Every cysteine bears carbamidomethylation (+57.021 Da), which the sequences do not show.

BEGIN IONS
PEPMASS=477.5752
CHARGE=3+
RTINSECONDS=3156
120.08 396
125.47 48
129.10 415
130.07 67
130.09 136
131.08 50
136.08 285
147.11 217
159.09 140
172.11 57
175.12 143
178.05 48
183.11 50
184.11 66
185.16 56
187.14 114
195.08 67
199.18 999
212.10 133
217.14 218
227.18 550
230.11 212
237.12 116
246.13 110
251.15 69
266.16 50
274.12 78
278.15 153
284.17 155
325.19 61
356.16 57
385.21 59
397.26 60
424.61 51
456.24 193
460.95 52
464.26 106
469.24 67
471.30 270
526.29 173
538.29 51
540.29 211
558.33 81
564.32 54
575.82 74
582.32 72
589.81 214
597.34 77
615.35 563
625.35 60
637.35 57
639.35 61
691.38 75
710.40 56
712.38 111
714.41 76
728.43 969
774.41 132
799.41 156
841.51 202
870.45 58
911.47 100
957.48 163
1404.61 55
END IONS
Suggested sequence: TQMLSASWELHK [99%]
Modified residues: none | Mass error: +1.0 ppm | Matched intensity: 22% | Bonds covered: 9 of 11 | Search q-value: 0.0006 | Order taken from the database: T1-Q2, M3-L4
Peak labels:
m/z 147.11: y1 +K
m/z 284.17: y2 +H
m/z 397.26: y3 +L
m/z 526.29: y4 +E
m/z 712.38: y5 +W
m/z 799.41: y6 +S
m/z 870.45: y7 +A
m/z 957.48: y8 +S
m/z 230.11: b2 +TQ
m/z 129.10: y1-H2O
m/z 130.09: y1-NH3
m/z 266.16: y2-H2O
m/z 212.10: b2-H2O
m/z 159.09: imm. W

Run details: Protein digestion was performed with trypsin. Instrument | Q Exactive HF.